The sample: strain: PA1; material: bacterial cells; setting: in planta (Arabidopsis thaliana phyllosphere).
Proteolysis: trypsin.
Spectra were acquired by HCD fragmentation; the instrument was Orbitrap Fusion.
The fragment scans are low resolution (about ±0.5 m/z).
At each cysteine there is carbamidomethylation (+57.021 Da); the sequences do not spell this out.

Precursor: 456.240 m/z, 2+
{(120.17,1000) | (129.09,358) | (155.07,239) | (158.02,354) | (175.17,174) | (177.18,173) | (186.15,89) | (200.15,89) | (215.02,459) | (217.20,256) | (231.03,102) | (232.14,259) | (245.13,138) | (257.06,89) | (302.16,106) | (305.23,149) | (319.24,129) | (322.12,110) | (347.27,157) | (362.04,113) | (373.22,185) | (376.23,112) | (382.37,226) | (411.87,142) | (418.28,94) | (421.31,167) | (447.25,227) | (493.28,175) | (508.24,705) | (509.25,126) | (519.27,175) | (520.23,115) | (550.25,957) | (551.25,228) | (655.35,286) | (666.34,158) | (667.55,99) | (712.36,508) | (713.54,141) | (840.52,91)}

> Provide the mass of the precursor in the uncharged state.
910.465 Da, the result of (m/z minus 1.00728) times 2.

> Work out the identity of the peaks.
175.17 [y1], 322.12 [y2], 421.31 [y3], 508.24 [y4], 655.35 [y5], 712.36 [y6], 840.52 [y8], 129.09 [b2], 200.15 [b3], 257.06 [b4], 376.23 [a5], 447.25 [precursor-H2O^2+], 120.17 [F immonium], 509.25 [y4 13C], 713.54 [y6 13C]

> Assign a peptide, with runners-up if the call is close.
AGAGFSVFR (prob. 0.99)

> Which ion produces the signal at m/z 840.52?
m/z 840.52: y8, the last 8 residues (GAGFSVFR), charge 1+.

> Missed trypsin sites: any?
No, none.

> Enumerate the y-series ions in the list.
y1, y2, y3, y4, y5, y6 and y8.

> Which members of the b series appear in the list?
b2, b3 and b4.